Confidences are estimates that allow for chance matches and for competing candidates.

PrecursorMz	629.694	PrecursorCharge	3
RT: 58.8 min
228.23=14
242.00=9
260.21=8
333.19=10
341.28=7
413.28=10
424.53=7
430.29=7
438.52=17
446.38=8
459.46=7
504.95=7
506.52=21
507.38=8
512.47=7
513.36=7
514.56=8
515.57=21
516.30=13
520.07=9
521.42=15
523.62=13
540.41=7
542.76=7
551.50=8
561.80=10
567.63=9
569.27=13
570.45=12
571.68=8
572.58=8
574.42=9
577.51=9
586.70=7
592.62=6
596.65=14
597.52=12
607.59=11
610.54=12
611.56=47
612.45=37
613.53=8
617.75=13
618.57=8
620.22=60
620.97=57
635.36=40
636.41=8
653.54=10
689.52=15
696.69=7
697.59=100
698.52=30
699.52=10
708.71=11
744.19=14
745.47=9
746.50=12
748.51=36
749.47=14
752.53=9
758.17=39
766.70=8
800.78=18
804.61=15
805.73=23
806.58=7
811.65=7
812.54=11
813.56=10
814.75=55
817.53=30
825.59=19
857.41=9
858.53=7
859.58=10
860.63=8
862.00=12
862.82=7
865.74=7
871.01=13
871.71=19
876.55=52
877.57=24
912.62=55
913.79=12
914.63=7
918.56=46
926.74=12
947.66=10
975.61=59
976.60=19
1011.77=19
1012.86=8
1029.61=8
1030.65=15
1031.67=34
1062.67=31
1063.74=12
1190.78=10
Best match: REGYELQVSKPQVIIK [99%]
PTMs: none
Formula: C85H143N23O25
Theoretical neutral mass: 1886.0625 Da
Matched intensity: 42%
Cleavages seen: 10 of 15
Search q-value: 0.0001
Source protein: Large ribosomal subunit assembly factor BipA (bipA, A0A0H3KC48)
Organism: Staphylococcus aureus
Measured neutral mass: 1886.060 Da
Assignments: 260.21 y2 +IK, 697.59 y6, 825.59 y7 +K, 912.62 y8 +S, 1011.77 y9 +V, 506.52 y9++, 635.36 b5, 748.51 b6 +L, 876.55 b7 +Q, 975.61 b8 +V, 1062.67 b9 +S, 1190.78 b10 +K, 708.71 b12++ +PQ, 758.17 b13++ +V, 814.75 b14++ +I, 871.01 b15++ +I, 805.73 b14-H2O++, 636.41 b5 iso1, 698.52 y6 iso1, 749.47 b6 iso1, 877.57 b7 iso1, 913.79 y8 iso1, 976.60 b8 iso1, 1012.86 y9 iso1, 1063.74 b9 iso1

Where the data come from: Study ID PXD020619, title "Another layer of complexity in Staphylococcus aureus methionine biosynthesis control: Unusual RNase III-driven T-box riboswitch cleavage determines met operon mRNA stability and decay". Sample source (organism): Staphylococcus aureus subsp. aureus str. Newman. The digestion used trypsin. Fragmentation was done with CID. Expect fragment mass errors of up to 0.5 m/z.